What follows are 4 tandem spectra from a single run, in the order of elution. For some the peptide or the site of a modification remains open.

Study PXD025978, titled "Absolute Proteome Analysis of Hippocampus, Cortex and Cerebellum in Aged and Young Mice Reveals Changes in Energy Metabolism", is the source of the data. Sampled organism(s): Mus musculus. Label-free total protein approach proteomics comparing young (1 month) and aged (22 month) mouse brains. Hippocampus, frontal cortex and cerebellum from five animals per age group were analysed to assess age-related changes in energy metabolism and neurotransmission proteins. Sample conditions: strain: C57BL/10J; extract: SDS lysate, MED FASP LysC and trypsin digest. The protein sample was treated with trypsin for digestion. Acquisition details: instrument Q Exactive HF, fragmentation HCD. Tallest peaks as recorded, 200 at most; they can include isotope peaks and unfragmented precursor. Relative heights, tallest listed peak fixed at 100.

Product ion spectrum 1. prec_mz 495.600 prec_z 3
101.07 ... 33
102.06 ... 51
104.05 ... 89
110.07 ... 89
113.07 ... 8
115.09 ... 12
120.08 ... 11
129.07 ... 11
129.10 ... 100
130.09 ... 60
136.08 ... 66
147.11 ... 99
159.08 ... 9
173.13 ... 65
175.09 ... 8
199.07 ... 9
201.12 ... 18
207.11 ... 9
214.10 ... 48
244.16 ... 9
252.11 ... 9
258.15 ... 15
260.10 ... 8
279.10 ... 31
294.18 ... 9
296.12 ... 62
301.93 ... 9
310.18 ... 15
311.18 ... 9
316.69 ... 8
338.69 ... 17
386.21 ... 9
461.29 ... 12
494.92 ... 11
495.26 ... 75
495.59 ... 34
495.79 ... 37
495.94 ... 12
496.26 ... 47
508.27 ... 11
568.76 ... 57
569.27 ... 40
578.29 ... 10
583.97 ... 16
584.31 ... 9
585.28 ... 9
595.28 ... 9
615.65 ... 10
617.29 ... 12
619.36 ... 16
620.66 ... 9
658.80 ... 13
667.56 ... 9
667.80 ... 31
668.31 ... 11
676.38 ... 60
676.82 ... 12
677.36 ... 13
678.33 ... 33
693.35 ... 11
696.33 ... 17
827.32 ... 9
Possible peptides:
1) AAHSIDTLGSASARK	90%
Theoretical neutral mass: 1483.7743 Da
Bonds covered: 6 of 14
Source protein: Acyl-CoA dehydrogenase family member 11 (Acad11, Q80XL6)
Neutral mass: 1483.778 Da
Ion assignments:
110.07  immonium H
115.09  a2
129.10  y1-H2O
130.09  y1-NH3
147.11  y1
175.09  b4-H2O²⁺
258.15  y5-NH3²⁺
310.18  y6²⁺
338.69  y7²⁺
386.21  int. ASAR
461.29  y4
595.28  b6
619.36  y6
676.38  y7
678.33  b7-H2O
696.33  b7

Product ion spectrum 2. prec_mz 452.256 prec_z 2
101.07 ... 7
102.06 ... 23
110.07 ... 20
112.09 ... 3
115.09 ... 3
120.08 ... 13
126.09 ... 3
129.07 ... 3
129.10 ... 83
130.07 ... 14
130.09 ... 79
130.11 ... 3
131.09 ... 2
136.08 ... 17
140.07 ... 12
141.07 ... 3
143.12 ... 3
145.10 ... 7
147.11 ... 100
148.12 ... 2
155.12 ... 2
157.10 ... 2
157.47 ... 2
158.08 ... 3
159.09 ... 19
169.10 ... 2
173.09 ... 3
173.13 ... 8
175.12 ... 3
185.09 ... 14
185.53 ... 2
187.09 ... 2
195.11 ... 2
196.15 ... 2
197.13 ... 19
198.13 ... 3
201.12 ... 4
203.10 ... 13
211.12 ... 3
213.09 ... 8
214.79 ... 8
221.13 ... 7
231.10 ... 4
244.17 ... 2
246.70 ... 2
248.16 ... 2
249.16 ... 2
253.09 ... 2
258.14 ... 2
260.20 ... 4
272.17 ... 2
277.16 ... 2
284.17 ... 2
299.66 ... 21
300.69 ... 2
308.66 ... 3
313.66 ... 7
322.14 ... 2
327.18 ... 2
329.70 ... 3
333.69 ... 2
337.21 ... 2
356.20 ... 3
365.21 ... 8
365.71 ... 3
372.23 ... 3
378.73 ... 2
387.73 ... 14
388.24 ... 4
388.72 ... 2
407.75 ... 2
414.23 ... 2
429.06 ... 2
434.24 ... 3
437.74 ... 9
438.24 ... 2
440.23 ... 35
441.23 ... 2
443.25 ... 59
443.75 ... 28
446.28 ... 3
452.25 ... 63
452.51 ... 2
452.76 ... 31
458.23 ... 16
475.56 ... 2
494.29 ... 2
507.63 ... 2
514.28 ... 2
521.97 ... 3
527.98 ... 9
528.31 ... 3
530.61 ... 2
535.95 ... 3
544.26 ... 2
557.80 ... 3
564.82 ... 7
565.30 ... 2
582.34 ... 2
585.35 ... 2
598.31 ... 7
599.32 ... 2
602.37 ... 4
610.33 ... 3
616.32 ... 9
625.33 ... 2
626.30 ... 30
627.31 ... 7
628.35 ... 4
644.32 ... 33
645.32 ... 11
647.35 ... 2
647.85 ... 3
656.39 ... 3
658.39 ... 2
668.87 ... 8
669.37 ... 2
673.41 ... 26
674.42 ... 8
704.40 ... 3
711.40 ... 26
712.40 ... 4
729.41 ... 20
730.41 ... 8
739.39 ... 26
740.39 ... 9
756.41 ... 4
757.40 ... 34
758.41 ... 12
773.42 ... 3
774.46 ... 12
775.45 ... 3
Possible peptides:
1) ETARWIK	50%
2) ETARWLK	50%
Neutral mass: 902.497 Da
Ion assignments for the first candidate:
102.06  a1
112.09  immonium R-NH3
129.10  y1-H2O
130.09  y1-NH3
130.11  y1-H2O 13C
131.09  y1-NH3 13C
145.10  int. TA-CO
147.11  y1
148.12  y1 13C
159.09  immonium W
173.09  int. TA
203.10  a2
213.09  b2-H2O
231.10  b2
260.20  y2
313.66  b5-H2O²⁺
337.21  y5²⁺
378.73  y6-H2O²⁺
387.73  y6²⁺
388.24  y6²⁺ 13C
414.23  int. ARW
440.23  b4-H2O
441.23  b4-H2O 13C
443.25  p-H2O²⁺
443.75  p-H2O²⁺ 13C
446.28  y3
452.25  p²⁺
452.76  p²⁺ 13C
458.23  b4
585.35  y4-NH3
602.37  y4
616.32  a5
626.30  b5-H2O
627.31  b5-H2O 13C
644.32  b5
645.32  b5 13C
656.39  y5-NH3
673.41  y5
674.42  y5 13C
729.41  a6
730.41  a6 13C
739.39  b6-H2O
740.39  b6-H2O 13C
757.40  b6
758.41  b6 13C
774.46  y6

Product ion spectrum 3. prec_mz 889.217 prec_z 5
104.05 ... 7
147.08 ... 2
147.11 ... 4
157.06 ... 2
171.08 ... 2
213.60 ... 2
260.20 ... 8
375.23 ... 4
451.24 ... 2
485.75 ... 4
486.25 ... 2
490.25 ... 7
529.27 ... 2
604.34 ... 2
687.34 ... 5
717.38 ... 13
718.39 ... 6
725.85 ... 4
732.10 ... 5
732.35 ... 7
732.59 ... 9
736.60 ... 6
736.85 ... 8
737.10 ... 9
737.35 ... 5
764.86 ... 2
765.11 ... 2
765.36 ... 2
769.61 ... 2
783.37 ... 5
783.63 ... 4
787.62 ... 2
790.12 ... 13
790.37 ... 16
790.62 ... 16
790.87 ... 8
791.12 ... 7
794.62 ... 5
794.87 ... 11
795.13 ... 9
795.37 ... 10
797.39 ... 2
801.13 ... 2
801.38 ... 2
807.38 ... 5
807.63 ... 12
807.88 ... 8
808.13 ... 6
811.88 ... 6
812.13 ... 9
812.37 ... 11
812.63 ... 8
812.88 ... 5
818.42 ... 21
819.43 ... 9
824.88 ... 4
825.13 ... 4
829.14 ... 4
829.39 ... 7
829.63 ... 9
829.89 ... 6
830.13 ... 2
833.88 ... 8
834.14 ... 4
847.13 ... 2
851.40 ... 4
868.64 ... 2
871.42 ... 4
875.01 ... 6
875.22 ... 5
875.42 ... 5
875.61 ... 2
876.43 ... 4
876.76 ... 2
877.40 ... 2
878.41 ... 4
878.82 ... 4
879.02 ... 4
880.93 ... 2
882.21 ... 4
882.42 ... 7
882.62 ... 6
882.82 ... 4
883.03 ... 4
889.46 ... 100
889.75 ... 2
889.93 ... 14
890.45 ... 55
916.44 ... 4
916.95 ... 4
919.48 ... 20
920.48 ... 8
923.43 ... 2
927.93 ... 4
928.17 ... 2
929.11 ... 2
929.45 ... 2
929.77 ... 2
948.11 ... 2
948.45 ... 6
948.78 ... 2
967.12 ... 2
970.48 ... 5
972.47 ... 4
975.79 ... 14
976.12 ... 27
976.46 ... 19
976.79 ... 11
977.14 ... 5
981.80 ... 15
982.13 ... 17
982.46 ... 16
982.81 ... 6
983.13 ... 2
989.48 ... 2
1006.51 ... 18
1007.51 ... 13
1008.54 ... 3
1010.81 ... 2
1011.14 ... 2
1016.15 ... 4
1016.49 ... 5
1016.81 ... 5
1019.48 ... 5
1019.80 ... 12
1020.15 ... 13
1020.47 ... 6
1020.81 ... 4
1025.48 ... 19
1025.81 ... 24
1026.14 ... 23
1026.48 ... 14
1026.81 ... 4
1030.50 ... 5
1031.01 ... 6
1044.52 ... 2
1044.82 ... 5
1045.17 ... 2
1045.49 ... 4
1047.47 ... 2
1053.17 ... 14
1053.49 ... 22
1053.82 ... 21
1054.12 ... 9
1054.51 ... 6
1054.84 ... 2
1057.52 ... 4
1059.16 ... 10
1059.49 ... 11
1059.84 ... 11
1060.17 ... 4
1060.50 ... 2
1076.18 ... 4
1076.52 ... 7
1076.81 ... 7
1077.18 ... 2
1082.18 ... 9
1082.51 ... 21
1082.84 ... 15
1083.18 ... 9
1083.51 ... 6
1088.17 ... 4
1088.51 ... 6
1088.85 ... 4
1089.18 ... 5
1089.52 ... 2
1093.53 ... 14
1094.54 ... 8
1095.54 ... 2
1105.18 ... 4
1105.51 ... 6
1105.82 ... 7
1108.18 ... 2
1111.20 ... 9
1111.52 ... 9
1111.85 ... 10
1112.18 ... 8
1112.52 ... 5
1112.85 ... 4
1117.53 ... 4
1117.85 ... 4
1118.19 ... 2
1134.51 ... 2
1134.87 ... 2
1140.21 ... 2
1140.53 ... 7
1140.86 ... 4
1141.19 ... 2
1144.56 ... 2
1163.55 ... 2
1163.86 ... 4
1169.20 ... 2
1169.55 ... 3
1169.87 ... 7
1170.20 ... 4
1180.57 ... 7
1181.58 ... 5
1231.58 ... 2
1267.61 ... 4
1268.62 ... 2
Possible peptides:
1) LSQLRESREQHQHSDLDSNQTHSAGTMTSSSSTTNIDDLK	90%
Theoretical neutral mass: 4441.0436 Da
Bonds covered: 17 of 39
Source protein: Cytoskeleton-associated protein 5 (Ckap5, A2AGT5)
Neutral mass: 4441.049 Da
Ion assignments:
104.05  immonium M
147.11  y1
260.20  y2
375.23  y3
451.24  y8-H2O²⁺
490.25  y4
687.34  b17³⁺
717.38  y6
718.39  y6 13C
818.42  y7
819.43  y7 13C
829.39  y16²⁺
829.89  y16²⁺ 13C
916.44  b15²⁺
916.95  b15²⁺ 13C
919.48  y8
920.48  y8 13C
929.11  b24³⁺
929.45  b24³⁺ 13C
948.11  b25³⁺
948.45  b25³⁺ 13C
948.78  b25³⁺ 13C2
981.80  b26³⁺
982.13  b26³⁺ 13C
982.46  b26³⁺ 13C2
989.48  y9-NH3
1006.51  y9
1007.51  y9 13C
1025.48  b27³⁺
1025.81  b27³⁺ 13C
1026.14  b27³⁺ 13C2
1026.48  b27³⁺ 13C3
1030.50  b17²⁺
1031.01  b17²⁺ 13C
1059.16  b28³⁺
1059.49  b28³⁺ 13C
1082.51  y21-H2O²⁺
1088.17  b29³⁺
1088.51  b29³⁺ 13C
1088.85  b29³⁺ 13C2
1089.18  b29³⁺ 13C3
1093.53  y10
1094.54  y10 13C
1095.54  y10 13C2
1163.55  y11-NH3
1180.57  y11
1267.61  y12

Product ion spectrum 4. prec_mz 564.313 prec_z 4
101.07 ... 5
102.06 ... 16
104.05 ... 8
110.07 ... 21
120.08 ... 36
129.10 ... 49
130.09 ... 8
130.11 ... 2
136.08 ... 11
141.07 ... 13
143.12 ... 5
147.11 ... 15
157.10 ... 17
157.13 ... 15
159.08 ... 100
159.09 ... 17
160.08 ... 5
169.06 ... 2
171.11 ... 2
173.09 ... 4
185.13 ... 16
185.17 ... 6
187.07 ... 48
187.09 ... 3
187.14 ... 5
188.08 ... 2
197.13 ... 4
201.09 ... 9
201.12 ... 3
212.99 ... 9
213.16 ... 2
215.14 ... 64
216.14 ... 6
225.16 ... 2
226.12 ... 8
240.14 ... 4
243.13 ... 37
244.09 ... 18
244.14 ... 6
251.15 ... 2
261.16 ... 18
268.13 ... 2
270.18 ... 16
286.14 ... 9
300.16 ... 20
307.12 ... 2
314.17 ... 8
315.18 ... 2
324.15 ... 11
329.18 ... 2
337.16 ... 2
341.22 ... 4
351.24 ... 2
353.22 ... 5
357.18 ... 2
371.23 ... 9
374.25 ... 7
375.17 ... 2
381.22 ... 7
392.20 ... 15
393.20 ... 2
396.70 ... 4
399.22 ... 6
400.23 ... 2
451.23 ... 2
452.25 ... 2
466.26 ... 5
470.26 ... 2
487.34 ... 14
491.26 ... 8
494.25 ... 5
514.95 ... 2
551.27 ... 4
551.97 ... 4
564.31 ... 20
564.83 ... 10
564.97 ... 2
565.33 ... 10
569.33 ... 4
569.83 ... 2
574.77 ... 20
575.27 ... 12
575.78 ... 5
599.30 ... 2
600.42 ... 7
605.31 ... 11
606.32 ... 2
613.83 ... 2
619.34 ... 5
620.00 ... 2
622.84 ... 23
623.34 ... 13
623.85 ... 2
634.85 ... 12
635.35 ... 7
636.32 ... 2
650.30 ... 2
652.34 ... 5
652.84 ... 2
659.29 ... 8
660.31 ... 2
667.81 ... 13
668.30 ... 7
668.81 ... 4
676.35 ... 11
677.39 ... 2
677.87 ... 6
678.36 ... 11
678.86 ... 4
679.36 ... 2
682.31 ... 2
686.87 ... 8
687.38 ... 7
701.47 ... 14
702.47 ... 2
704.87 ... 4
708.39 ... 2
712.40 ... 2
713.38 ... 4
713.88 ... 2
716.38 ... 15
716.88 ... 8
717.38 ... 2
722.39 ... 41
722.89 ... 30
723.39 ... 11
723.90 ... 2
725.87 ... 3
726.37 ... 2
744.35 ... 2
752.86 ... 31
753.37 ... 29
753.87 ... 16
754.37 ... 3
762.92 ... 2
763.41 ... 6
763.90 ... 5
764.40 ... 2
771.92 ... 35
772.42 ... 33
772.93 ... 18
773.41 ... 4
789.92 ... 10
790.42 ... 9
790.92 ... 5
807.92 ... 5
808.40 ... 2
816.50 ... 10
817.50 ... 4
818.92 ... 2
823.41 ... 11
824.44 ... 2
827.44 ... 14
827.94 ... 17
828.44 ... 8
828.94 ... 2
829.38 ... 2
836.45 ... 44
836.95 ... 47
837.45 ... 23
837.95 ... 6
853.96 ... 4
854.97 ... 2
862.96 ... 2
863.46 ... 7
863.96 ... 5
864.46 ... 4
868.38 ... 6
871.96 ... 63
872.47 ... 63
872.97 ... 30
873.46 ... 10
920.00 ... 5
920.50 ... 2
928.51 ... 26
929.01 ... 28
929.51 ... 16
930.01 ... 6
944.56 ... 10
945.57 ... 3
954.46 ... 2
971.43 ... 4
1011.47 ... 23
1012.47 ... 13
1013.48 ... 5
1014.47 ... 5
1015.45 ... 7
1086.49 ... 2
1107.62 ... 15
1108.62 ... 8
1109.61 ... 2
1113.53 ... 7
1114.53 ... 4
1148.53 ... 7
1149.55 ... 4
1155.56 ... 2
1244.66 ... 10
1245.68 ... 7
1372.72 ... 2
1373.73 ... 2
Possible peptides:
1) LEGVLAEVAQHYQDTLIRAK	99%
Theoretical neutral mass: 2253.2117 Da
Bonds covered: 16 of 19
Source protein: Ras GTPase-activating-like protein IQGAP1 (Iqgap1, Q9JKF1)
Neutral mass: 2253.223 Da
Ion assignments:
101.07  immonium Q
102.06  immonium E
110.07  immonium H
129.10  y1-H2O
130.09  y1-NH3
130.11  y1-H2O 13C
136.08  immonium Y
143.12  int. VA-CO
147.11  y1
157.10  int. GV
157.13  int. LA-CO
171.11  int. VA
173.09  int. AE-CO
185.13  int. LA
185.17  int. VL-CO
201.09  int. AE
201.12  y2-NH3
213.16  int. VL
215.14  a2
216.14  a2 13C
243.13  b2
244.14  b2 13C
268.13  int. EGV-H2O
270.18  int. GVL
286.14  int. EGV
300.16  b3
314.17  int. LAE
315.18  int. LAE 13C
337.16  int. AQH
341.22  int. GVLA
351.24  y6²⁺
371.23  a4
374.25  y3
381.22  b4-H2O
399.22  b4
400.23  b4 13C
487.34  y4
514.95  y13³⁺
564.31  p⁴⁺
600.42  y5
619.34  y16³⁺
622.84  y10²⁺
623.34  y10²⁺ 13C
623.85  y10²⁺ 13C2
677.87  y11-H2O²⁺
678.36  y11-NH3²⁺
678.86  y11-NH3²⁺ 13C
686.87  y11²⁺
687.38  y11²⁺ 13C
701.47  y6
702.47  y6 13C
712.40  b7
713.38  y12-H2O²⁺
713.88  y12-NH3²⁺
722.39  y12²⁺
722.89  y12²⁺ 13C
723.39  y12²⁺ 13C2
723.90  y12²⁺ 13C3
762.92  y13-H2O²⁺
763.41  y13-NH3²⁺
771.92  y13²⁺
772.42  y13²⁺ 13C
772.93  y13²⁺ 13C2
816.50  y7
817.50  y7 13C
827.44  y14-H2O²⁺
827.94  y14-H2O²⁺ 13C
836.45  y14²⁺
836.95  y14²⁺ 13C
837.45  y14²⁺ 13C2
837.95  y14²⁺ 13C3
862.96  y15-H2O²⁺
863.46  y15-NH3²⁺
863.96  y15-NH3²⁺ 13C
864.46  y15-NH3²⁺ 13C2
871.96  y15²⁺
872.47  y15²⁺ 13C
872.97  y15²⁺ 13C2
920.00  y16-NH3²⁺
920.50  y16-NH3²⁺ 13C
928.51  y16²⁺
929.01  y16²⁺ 13C
929.51  y16²⁺ 13C2
930.01  y16²⁺ 13C3
1107.62  y9
1108.62  y9 13C
Probably mixed in: DAGLWHGMFANVMNK, charge 3, m/z 564.27; its peaks: b2 187.07, b3 244.09, y2 261.16, b4 357.18, y3 392.20, y4 491.26, y5 605.31, y6 676.35, y7 823.41, b8 868.38, y8 954.46, y9 1011.47, b9 1015.45, y10 1148.53